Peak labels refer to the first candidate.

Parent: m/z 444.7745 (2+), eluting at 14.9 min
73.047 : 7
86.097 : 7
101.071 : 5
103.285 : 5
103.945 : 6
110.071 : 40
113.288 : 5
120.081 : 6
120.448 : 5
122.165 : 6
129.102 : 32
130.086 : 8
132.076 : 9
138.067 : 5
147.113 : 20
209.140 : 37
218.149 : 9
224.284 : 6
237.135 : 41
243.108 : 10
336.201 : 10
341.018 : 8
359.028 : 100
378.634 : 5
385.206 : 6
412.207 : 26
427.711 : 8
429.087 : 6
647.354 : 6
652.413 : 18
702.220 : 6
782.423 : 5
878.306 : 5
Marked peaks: {"147.113": "y_1 +K", "218.149": "y_2 +A", "652.413": "y_6", "237.135": "b_2 +HV", "336.201": "b_6 2+", "129.102": "y_1-H2O", "130.086": "y_1-NH3", "209.140": "a_2", "86.097": "imm(L/I)", "110.071": "imm(H)"}
Peptide matches:
* HVLLAHAK, probability 0.85
PTMs: none
Chemical formula: C41H69N13O9
Theoretical neutral mass: 887.5341 Da
Precursor mass error: +0.4 ppm
Share of listed intensity explained: 47%
Bond coverage: 3 of 7
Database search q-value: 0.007
Neutral mass: 887.534 Da
Order not fixed by the main ion series: H1-V2, L3-H6

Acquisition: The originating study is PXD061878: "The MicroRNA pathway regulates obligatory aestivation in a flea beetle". Source organism: Psylliodes chrysocephalus. The proteins had been digested by trypsin. MS2 spectra: HCD, acquired on Q Exactive.